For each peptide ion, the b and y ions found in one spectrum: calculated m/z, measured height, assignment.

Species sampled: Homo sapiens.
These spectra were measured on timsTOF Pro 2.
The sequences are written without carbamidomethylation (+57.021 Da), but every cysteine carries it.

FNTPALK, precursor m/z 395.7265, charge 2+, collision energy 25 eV
260.197	51	y2
262.119	100	b2
331.234	19	y3
363.166	23	b3
428.287	87	y4
529.334	88	y5
531.256	42	b5
643.377	77	y6

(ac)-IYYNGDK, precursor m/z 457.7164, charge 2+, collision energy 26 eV
262.140	30	y2
319.161	100	y3
319.165	27	b2
596.267	13	y5
596.271	24	b4
759.331	36	y6
768.320	26	b6

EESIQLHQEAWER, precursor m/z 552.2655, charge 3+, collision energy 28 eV
259.092	13	b2
345.664	26	y5++
346.124	22	b3
419.209	6	b7++
478.223	100	y7++
490.241	43	y3
534.765	43	y8++
561.278	21	y4
598.794	60	y9++
655.336	31	y10++
690.321	23	y5
698.852	77	y11++
700.351	29	b6
763.373	20	y12++
818.379	15	y6
955.438	23	y7
1068.522	15	y8

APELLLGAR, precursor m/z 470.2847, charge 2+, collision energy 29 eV
298.140	23	b3
303.178	30	y3
411.224	21	b4
416.262	55	y4
524.308	4	b5
529.346	100	y5
637.392	17	b6
642.430	83	y6
771.472	78	y7
868.525	25	y8

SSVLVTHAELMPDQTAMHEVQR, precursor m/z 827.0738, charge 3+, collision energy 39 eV
387.224	52	b4
402.246	35	y3
435.716	31	y7++
462.743	65	b9++
486.240	87	y8++
519.285	32	b10++
531.289	35	y4
607.783	95	y10++
633.332	29	b12++
656.309	100	y11++
668.347	55	y5
799.388	13	y6
805.398	56	b15++
840.917	77	b16++
842.893	60	y14++
870.425	13	y7
878.411	48	y15++
924.479	31	b9
997.465	32	y17++
1037.563	41	b10
1099.531	27	y9
1214.558	15	y10
1311.611	27	y11

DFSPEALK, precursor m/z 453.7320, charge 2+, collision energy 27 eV
260.197	7	y2
263.103	20	b2
331.234	34	y3
350.135	30	b3
460.277	52	y4
557.329	100	y5
644.361	79	y6
791.430	26	y7

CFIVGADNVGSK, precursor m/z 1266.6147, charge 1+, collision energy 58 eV
308.106	10	b2
390.235	31	y4
421.190	52	b3
504.278	43	y5
520.259	22	b4
577.280	43	b5
619.305	100	y6
648.317	36	b6
690.342	43	y7
747.363	49	y8
763.344	39	b7
846.432	31	y9
877.387	29	b8
959.516	10	y10
976.456	23	b9
1120.509	18	b11

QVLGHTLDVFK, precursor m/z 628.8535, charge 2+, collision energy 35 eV
228.134	48	b2
294.181	65	y2
393.250	87	y3
508.277	100	y4
535.299	46	b5
636.346	71	b6
722.408	23	y6
749.430	44	b7
864.457	42	b8
916.489	71	y8
963.526	77	b9